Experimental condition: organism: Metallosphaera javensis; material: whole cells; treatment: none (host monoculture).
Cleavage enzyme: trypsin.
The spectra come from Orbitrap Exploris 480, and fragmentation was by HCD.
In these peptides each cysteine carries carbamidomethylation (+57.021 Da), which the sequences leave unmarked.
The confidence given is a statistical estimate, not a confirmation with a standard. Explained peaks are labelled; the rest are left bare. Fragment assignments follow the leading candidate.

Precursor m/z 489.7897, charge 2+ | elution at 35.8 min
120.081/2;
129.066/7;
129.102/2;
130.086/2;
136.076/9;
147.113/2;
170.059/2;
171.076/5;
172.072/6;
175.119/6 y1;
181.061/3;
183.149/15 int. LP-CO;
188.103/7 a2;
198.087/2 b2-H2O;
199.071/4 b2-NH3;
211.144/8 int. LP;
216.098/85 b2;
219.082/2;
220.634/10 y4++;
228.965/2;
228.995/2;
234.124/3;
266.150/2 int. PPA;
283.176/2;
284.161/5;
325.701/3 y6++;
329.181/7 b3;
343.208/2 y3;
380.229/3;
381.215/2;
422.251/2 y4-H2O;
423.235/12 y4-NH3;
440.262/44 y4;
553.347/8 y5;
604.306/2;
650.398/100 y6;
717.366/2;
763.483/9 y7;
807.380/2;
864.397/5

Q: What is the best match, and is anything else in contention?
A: TNLPIPPAR
Estimated probability: 0.99

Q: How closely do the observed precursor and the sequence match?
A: Computed m/z 489.7902, giving -1.0 ppm error.

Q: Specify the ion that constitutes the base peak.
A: Assignment for m/z 650.398: y6, i.e. the last 6 residues (PIPPAR), charge 1+.

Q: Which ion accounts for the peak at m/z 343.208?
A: The annotation at m/z 343.208 is y3, which stands for the last 3 residues (PAR), charge 1+.

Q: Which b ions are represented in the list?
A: b2 and b3.